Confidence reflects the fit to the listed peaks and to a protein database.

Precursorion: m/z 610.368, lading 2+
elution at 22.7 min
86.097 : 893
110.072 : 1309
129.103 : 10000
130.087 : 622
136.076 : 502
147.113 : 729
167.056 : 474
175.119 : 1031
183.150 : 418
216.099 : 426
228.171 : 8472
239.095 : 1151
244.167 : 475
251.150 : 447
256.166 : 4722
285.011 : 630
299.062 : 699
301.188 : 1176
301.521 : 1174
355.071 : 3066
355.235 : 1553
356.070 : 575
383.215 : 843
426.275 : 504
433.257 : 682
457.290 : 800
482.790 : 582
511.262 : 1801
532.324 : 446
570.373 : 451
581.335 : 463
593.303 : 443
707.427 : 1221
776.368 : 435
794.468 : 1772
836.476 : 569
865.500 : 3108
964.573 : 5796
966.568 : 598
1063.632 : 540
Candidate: (cam)-VVVASHLGRPK
How sure: 80%
Precursor neutral mass: 1218.721 Da
Marked peaks:
ion	m/z
y1	147.113
y2	244.167
y4	457.290
y5	570.373
y6	707.427
y7	794.468
y8	865.500
y8^2	433.257
y9	964.573
y9^2	482.790
y10	1063.632
y10^2	532.324
b2	256.166
b3	355.235
b4	426.275
y1-NH3	130.087
a1	129.103
a2	228.171
internal HL	251.150
imm L/I	86.097
imm H	110.072

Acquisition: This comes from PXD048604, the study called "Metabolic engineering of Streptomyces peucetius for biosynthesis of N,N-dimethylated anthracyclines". Taxonomy: Streptomyces peucetius subsp. caesius. Enzyme used for proteolysis: trypsin. The peptide ions were fragmented by HCD; the mass spectrometer was Q Exactive HF.